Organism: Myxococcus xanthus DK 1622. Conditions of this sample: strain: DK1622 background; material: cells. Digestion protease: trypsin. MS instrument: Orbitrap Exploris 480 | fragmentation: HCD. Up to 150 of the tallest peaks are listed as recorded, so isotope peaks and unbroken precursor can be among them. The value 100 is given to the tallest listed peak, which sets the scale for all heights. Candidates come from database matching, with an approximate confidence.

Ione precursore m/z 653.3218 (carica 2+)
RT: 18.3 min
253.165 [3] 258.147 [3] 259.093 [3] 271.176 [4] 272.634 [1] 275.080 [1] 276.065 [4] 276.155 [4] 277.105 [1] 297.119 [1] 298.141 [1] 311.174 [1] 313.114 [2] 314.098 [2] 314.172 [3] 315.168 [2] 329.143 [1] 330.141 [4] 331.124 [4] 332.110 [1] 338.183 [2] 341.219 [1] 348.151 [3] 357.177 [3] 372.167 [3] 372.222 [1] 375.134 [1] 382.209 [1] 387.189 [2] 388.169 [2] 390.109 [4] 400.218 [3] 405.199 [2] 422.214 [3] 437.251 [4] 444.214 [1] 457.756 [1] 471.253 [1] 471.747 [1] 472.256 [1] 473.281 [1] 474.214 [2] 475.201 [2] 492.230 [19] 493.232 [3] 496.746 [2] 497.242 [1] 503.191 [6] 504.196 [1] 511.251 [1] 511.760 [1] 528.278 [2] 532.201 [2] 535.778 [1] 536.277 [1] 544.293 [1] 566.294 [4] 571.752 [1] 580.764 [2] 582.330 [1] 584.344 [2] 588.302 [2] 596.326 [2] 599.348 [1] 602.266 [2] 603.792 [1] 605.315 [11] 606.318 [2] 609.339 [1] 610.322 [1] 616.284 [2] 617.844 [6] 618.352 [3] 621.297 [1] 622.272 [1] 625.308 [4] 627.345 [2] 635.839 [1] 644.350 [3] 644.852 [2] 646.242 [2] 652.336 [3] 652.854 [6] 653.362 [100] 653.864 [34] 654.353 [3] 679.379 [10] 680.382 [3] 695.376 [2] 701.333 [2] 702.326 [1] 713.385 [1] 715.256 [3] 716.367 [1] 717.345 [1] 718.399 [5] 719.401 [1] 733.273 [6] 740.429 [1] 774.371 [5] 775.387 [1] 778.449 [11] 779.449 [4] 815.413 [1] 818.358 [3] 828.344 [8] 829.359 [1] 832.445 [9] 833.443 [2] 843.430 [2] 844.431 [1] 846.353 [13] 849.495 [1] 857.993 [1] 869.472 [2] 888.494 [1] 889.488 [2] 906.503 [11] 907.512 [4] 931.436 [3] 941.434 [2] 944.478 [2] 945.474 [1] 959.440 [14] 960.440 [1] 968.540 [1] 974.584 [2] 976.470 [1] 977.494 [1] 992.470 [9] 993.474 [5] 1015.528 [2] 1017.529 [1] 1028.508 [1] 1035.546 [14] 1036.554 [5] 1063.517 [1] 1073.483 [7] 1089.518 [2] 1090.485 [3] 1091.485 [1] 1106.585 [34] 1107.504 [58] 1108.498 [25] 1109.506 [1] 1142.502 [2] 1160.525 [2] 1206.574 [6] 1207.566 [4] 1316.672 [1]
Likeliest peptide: VVDC[Carbamidomethyl]NLISEEK [99%]
Elemental formula: C54H92N14O21S
Precursor error: +0.6 ppm
Protein: Sigma-54 dependent transcriptional regulator, Fis family (MXAN_4899, Q1D2R7)
Protein's organism: Myxococcus xanthus
Neutral mass: 1304.629 Da
Order not fixed by the main ion series: E10-K11
Peak labels: 276.16 is y2 +EK, 405.20 is y3 +E, 492.23 is y4 +S, 605.32 is y5 +I, 718.40 is y6 +L, 832.45 is y7 +N, 992.47 is y8 +C[Carbamidomethyl], 496.75 is y8 2+, 1107.50 is y9 +D, 1206.57 is y10 +V, 603.79 is y10 2+, 314.17 is b3 +VVD, 701.33 is b6 +C[Carbamidomethyl]NL, 258.15 is y2-H2O, 387.19 is y3-H2O, 388.17 is y3-NH3, 474.21 is y4-H2O, 475.20 is y4-NH3, 815.41 is y7-NH3, 1090.49 is y9-NH3, 1142.50 is b10-NH3, 341.22 is internal NLI, 375.13 is internal VDC[Carbamidomethyl], 390.11 is internal DC[Carbamidomethyl]N, 503.19 is internal DC[Carbamidomethyl]NL, 493.23 is y4 13C, 504.20 is internal DC[Carbamidomethyl]NL 13C, 606.32 is y5 13C, 719.40 is y6 13C, 833.44 is y7 13C, 993.47 is y8 13C, 1091.49 is y9-NH3 13C, 1108.50 is y9 13C, 1109.51 is y9 13C2
Apparently also in the isolation window: AKAEQVLEVYR, charge 2, m/z 653.36; its peaks: 271.18 is b3, 338.18 is y2, 400.22 is b4, 437.25 is y3, 528.28 is b5, 566.29 is y4, 627.35 is b6, 679.38 is y5, 740.43 is b7, 778.45 is y6, 869.47 is b8, 906.50 is y7, 968.54 is b9, 1035.55 is y8, 1106.59 is y9